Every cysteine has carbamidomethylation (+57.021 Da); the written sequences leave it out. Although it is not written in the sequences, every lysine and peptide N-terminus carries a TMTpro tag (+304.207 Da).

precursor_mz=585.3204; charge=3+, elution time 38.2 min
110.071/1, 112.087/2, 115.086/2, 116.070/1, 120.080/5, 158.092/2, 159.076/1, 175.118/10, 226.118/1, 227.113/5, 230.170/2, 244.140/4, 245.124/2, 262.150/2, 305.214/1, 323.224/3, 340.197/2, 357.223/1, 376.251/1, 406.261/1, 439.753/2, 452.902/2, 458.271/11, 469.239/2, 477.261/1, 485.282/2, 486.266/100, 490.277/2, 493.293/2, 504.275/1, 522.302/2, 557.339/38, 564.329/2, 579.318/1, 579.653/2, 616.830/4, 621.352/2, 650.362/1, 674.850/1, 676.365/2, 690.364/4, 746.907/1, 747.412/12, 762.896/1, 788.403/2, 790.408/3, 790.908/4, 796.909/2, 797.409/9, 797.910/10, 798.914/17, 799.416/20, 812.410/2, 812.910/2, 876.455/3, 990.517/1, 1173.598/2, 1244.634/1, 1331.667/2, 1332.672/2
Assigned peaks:
immonium R-NH3 112.09
immonium F 120.08
y1-NH3 158.09
y1 175.12
y2-H2O 244.14
y2-NH3 245.12
y2 262.15
whole tag 305.21
y3-H2O 357.22
b1 406.26
b6^2 439.75
b2 493.29
b7^2 504.28
y4 522.30
b3 564.33
precursor-H2O^3 579.32
precursor-H2O^3+i 579.65
b9^2 616.83
b4 621.35
y5 650.36
y12^2 674.85
b10^2 690.36
b11^2 746.91
y6 747.41
y7 876.46
b7-NH3 990.52
y10-NH3 1173.60
y11-NH3 1244.63
y12-NH3 1331.67
y12-NH3+i 1332.67
Possible peptides: {"TSAGTRQ(deam)PQFISR": "99%"}
Error: -2.8 ppm | Backbone bonds with an ion: 11 of 12 | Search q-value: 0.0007

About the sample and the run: The biological material was derived from Homo sapiens. Proteolysis was carried out with trypsin. MS/MS on Orbitrap Exploris 480, fragmentation by HCD.